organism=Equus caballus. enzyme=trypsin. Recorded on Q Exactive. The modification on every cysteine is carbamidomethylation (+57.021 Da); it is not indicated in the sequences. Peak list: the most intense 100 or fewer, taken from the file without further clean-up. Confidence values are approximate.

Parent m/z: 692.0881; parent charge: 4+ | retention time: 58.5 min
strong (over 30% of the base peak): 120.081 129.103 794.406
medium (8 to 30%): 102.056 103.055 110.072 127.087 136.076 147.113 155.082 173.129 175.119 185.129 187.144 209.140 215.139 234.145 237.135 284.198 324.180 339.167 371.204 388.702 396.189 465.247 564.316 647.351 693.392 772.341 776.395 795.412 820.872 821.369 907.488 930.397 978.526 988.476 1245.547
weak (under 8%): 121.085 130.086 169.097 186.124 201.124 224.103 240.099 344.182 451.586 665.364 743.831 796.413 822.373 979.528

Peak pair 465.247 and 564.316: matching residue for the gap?
Delta = 99.069; match: valine (V) (residue mass 99.068).

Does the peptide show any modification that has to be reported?
No modifications to list.

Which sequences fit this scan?
HVLDVTEIAFPGPSGPAFSNQDDHSK
Match confidence: firm
Close rivals: none in contention

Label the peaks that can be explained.
y1 +K at 147.113, y2 +S at 234.145, y3 +H at 371.204, y8 at 930.397, y11 +PAF at 1245.547, y14(2+) +PSG at 743.831, y15(2+) +G at 772.341, y16(2+) +P at 820.872, b2 +HV at 237.135, b4 +LD at 465.247, b5 +V at 564.316, b6 +T at 665.364, b7 +E at 794.406, b8 +I at 907.488, b9 +A at 978.526, y1-H2O at 129.103, y1-NH3 at 130.086, b6-H2O at 647.351, b6-H2O(2+) at 324.180, b7-H2O at 776.395, b7-H2O(2+) at 388.702, a2 at 209.140, internal PG-CO at 127.087, internal PG at 155.082, internal PA at 169.097, internal VT-CO at 173.129, internal IA at 185.129, internal VT at 201.124, internal PGPS at 339.167, internal TEI at 344.182, internal PGPSG at 396.189, imm(E) at 102.056, imm(H) at 110.072, imm(F) at 120.081, imm(F) M+1 at 121.085, b7 M+1 at 795.412, b7 M+2 at 796.413, y16(2+) M+1 at 821.369, b9 M+1 at 979.528

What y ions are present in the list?
y1, y2, y3, y8, y11, y14, y15 and y16.

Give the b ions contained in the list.
b2, b4, b5, b6, b7, b8 and b9.

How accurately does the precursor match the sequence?
The mass error is +5.1 ppm, as the calculated m/z is 692.0846.

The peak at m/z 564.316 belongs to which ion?
Identity of m/z 564.316: b5 - the first 5 residues (HVLDV), charge 1+.